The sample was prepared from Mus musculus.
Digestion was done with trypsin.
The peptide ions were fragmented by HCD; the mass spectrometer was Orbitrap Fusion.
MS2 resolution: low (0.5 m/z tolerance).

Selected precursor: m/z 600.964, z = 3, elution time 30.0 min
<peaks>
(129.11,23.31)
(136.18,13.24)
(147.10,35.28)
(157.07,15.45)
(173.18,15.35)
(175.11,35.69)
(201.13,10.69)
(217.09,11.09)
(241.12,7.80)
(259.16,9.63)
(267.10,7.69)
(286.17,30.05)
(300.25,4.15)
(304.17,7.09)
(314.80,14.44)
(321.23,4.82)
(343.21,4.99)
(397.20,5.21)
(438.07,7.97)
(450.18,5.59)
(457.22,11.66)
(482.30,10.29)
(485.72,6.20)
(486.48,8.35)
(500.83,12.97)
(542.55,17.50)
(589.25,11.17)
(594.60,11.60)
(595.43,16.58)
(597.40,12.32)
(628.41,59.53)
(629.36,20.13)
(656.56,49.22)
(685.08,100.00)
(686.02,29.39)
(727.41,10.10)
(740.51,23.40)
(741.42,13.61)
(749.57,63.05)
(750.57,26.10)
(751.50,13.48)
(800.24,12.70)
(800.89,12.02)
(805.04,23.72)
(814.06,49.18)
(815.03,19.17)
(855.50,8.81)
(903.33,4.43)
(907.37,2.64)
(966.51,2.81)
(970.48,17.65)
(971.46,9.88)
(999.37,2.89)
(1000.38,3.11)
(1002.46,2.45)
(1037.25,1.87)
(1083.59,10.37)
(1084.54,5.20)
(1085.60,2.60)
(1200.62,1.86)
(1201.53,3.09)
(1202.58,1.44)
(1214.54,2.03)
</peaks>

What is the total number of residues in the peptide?
16 residues long.

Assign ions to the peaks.
129.11 y1-18; 147.10 y1; 157.07 b2-18; 175.11 b2; 217.09 b4^2+; 286.17 b3-18; 304.17 b3; 314.80 y5^2+; 438.07 y11^3+; 457.22 y12^3+; 485.72 y8^2+; 542.55 y9^2+; 628.41 y5; 629.36 y5 M+1; 656.56 y11^2+; 685.08 y12^2+; 727.41 y6; 740.51 y13-18^2+; 749.57 y13^2+; 805.04 y14-18^2+; 814.06 y14^2+; 855.50 y7; 970.48 y8; 971.46 y8 M+1; 1083.59 y9; 1084.54 y9 M+1; 1214.54 y10

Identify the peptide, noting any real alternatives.
1. SSEEGPMLDQVPQQKK 99%

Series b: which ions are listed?
b2, b3 and b4.

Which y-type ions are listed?
y1, y5, y6, y7, y8, y9, y10, y11, y12, y13 and y14.

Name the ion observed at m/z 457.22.
m/z 457.22 is y12^3+: the last 12 residues (GPMLDQVPQQKK), charge 3+.

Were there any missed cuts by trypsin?
Yes; the enzyme missed 1, after K15.